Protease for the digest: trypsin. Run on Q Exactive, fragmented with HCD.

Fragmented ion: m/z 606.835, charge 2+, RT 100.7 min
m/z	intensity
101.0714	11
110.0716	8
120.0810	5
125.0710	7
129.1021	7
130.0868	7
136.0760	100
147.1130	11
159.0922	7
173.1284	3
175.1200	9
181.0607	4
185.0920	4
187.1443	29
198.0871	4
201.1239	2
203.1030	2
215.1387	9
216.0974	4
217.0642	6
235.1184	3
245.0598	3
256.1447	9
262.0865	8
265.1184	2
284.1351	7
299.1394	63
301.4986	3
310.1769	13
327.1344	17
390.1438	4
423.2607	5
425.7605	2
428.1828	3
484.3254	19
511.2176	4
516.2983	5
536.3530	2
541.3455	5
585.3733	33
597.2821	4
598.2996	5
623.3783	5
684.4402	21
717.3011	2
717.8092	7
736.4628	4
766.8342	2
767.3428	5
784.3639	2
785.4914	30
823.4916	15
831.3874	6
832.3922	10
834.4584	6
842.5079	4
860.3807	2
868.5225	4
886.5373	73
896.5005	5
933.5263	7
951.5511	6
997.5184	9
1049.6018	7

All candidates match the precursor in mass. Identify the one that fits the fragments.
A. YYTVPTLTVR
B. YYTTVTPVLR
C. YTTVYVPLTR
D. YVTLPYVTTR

B (YYTTVTPVLR). Match counts for b and y ions: 6 for A, 9 for B, 4 for C and 2 for D.

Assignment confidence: 99%
Peak annotations:
136.0760  immonium Y
173.1284  int TV-28
175.1200  y1
185.0920  int TT-18
201.1239  int TV
203.1030  int TT
265.1184  int YT
299.1394  a2
327.1344  b2
428.1828  b3
484.3254  y4
511.2176  b4-18
516.2983  y9-18(2+)
585.3733  y5
684.4402  y6
785.4914  y7
868.5225  y8-18
886.5373  y8
1049.6018  y9